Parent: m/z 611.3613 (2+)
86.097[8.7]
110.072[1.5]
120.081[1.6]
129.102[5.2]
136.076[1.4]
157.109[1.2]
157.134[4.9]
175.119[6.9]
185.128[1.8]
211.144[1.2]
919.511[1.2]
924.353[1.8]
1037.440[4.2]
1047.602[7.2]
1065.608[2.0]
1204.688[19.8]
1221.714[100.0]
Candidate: RLYEMILKR
Match probability: 0.90
Could also be: none found
Elemental formula: C55H96N16O13S | Calculated monoisotopic mass: 1220.7063 Da | Share of listed intensity explained: 75% | Backbone bonds with an ion: 3 of 8 | Protein: ADP-ribosylation factor-like protein 4D (ARL4D, P49703) | Protein positions: 182-190 | Neutral mass: 1220.708 Da
Assignments: y1 at 175.119, y8 at 1065.608, b7 at 919.511, b8 at 1047.602, y1-18 at 157.109, parent at 1221.714, immonium L/I at 86.097, immonium Y at 136.076

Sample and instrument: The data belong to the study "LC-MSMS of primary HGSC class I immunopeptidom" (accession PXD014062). Organism: Homo sapiens. The sample: material: ovarian tumor tissue; clinical group: high-grade serous ovarian carcinoma; extract: MHC class I immunoprecipitated peptides (W6/32). The experiment did not involve protease digestion of the sample. Measured on Q Exactive HF.